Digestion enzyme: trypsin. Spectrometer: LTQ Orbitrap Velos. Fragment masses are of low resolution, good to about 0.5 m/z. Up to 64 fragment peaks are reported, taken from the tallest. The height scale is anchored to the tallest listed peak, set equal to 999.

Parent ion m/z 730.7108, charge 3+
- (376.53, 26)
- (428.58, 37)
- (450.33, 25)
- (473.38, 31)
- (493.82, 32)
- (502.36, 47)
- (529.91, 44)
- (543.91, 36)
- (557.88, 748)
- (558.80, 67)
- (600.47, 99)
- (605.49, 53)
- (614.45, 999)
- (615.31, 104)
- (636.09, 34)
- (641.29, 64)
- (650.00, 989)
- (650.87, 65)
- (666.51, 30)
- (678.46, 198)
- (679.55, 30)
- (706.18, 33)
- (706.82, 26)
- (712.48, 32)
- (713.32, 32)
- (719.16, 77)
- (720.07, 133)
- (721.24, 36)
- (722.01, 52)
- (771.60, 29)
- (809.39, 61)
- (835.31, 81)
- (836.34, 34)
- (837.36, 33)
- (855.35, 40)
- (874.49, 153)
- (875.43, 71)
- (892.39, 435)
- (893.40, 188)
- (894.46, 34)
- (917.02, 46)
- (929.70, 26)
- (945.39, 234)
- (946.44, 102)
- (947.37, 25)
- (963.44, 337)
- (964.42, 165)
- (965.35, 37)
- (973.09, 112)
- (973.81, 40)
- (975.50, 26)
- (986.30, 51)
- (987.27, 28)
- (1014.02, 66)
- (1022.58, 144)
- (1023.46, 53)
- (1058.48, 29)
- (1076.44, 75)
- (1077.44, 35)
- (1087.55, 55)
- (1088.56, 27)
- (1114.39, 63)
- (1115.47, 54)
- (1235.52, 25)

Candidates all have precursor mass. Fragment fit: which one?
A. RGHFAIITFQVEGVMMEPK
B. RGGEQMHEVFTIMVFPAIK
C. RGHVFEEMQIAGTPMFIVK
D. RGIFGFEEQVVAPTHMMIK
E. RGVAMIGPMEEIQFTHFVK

C fits best. Matched b and y ions by option: 3 for A, 2 for B, 16 for C, 3 for D and 4 for E.

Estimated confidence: near certain
Matched peaks:
- 557.88: b(9)++
- 614.45: b(10)++
- 650.00: b(11)++
- 678.46: b(12)++
- 720.07: b(13)-H2O++ or b(13)-NH3++
- 835.31: y(7)
- 836.34: y(7) isotope
- 855.35: b(7)
- 892.39: y(8)
- 893.40: y(8) isotope
- 945.39: y(9)-H2O
- 946.44: y(9)-H2O isotope
- 963.44: y(9)
- 964.42: y(9) isotope
- 973.09: b(17)++
- 986.30: b(8)
- 987.27: b(8) isotope
- 1022.58: b(18)++
- 1058.48: y(10)-H2O
- 1076.44: y(10)
- 1077.44: y(10) isotope
- 1114.39: b(9)
- 1115.47: b(9) isotope